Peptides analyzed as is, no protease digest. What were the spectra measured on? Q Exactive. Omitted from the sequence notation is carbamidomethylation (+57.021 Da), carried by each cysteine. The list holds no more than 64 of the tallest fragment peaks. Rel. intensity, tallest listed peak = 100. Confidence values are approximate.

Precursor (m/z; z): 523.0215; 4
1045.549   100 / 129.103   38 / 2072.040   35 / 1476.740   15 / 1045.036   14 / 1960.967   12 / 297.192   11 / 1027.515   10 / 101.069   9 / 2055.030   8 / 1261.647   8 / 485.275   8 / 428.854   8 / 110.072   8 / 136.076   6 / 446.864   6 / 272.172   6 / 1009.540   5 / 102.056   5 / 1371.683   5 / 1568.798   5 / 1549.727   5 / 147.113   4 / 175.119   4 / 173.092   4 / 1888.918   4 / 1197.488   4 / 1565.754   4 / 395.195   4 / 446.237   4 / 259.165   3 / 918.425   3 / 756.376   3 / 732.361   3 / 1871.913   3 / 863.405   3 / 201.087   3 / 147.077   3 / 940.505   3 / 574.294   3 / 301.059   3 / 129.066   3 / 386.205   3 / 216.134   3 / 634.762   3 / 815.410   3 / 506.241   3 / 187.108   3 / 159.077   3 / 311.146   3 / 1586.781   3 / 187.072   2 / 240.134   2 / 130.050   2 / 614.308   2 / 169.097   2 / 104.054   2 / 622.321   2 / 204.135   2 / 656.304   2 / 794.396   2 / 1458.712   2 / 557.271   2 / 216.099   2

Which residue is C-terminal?
K, lysine.

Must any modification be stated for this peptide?
None to report.

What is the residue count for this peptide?
20 residues.

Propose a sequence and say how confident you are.
KAEGVQSQSKKGEGTQNQGK (high)

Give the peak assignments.
ion	m/z
y(1) +K	147.113
y(2) +G	204.135
y(4) +NQ	446.237
y(5) +Q	574.294
y(7) +GT	732.361
y(9) +GE	918.425
y(12) +SKK	1261.647
y(14) +SQ	1476.740
y(19)	1960.967
b(4)	386.205
b(5) +V	485.275
y(1)-H2O	129.103
y(2)-NH3	187.108
y(5)-NH3	557.271
y(12)-H2O(2+)	622.321
y(13)-H2O	1371.683
y(14)-H2O	1458.712
y(15)-H2O	1586.781
y(15)-NH3(2+)	794.396
y(18)-H2O	1871.913
prec(2+)	1045.036
Imm-E	102.056

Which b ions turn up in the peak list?
b4 and b5.

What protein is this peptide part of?
Ribosome-binding protein 1 (Rrbp1, Q99PL5), residues 702 to 721.

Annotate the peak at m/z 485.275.
The identity of the m/z 485.275 peak is b(5): the first 5 residues (KAEGV), charge 1+.

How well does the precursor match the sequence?
Expected m/z 523.0213; deviation +0.4 ppm.